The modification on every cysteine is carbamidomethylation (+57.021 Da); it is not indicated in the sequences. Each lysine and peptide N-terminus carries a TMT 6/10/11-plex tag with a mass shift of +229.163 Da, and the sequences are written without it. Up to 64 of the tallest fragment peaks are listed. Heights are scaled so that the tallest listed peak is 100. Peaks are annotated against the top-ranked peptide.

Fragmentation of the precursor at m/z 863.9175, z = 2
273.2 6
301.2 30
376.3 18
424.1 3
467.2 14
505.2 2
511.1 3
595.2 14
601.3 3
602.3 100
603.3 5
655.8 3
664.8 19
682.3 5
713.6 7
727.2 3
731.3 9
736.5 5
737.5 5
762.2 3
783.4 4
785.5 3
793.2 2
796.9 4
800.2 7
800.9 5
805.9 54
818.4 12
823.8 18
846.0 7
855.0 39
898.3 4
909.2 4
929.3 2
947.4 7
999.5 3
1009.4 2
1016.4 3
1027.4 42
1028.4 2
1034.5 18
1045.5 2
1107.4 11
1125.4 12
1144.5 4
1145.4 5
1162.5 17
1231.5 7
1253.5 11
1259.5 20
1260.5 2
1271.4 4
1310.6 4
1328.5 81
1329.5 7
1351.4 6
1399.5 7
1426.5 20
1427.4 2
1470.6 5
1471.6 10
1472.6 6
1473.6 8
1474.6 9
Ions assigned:
- y(1) +K, 376.3
- y(2) +E, 505.2
- y(3) +P, 602.3
- y(4) +E, 731.3
- y(5) +S, 818.4
- y(6) +E, 947.4
- y(7) +S, 1034.5
- y(8) +Q, 1162.5
- y(10) +PS[Phospho], 1426.5
- b(1) +A, 301.2
- b(6), 909.2
- b(8) +SE, 1125.4
- b(10) +PE, 1351.4
- y(6)-18, 929.3
- y(7)-18, 1016.4
- y(8)-18, 1144.5
- y(8)-17, 1145.4
- y(9)-98, 1231.5
- y(10)-98, 1328.5
- y(10)-98(2+), 664.8
- b(3)-98, 467.2
- b(4)-98, 595.2
- b(5)-98, 682.3
- b(5)-18, 762.2
- b(7)-98, 898.3
- b(8)-98, 1027.4
- b(8)-18, 1107.4
- b(10)-98, 1253.5
- a(1), 273.2
- precursor-18(2+), 855.0
- y(3) M+1, 603.3
- b(8)-98 M+1, 1028.4
- y(10) M+1, 1427.4
Leading candidate: APS[Phospho]QSESEPEK (0.98)
Modifications: phosphorylation on S3; Calculated monoisotopic mass: 1725.8228 Da; Protein's organism: Homo sapiens

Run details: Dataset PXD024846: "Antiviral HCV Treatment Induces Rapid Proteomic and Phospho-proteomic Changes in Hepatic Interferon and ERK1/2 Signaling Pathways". Species of origin: Homo sapiens. Sample conditions: material: liver biopsy; clinical group: chronic hepatitis C virus infection; treatment: before and after direct-acting antiviral therapy mixed in TMT plex. Analysis was carried out on Orbitrap Fusion. Fragment m/z values are accurate only to about 0.5.